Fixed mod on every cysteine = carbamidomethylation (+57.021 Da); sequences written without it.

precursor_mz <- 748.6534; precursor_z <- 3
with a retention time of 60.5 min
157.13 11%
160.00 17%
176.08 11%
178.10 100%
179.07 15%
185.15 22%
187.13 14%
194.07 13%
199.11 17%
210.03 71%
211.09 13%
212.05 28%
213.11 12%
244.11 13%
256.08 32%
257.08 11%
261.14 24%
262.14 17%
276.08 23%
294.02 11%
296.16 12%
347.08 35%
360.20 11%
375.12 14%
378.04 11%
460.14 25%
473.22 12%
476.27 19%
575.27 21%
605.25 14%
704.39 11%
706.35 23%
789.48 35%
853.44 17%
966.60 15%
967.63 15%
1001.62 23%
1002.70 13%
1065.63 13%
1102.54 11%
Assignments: y2 261.14, y3 375.12, y4 476.27, y5 605.25, y6 706.35, y7 853.44, y8 966.60, y9 1065.63, b2 276.08, b3 347.08, b4 460.14, b5 575.27, y2-NH3 244.11, b6 or y12-H2O^2 704.39
Leading candidate: DCALDEDTCVVIM(ox)TETNNK [very high, 99%]
Mods: oxidation on M13
Elemental formula: C88H146N24O38S3
Cleavages seen: 12 of 18
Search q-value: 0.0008
Neutral mass: 2242.938 Da
Residues whose order the peaks leave open: D1-C2, E6-V10, N18-K19

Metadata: Proteolytic enzyme: trypsin. Ions fragmented via HCD. Fragment m/z values are accurate only to about 0.5.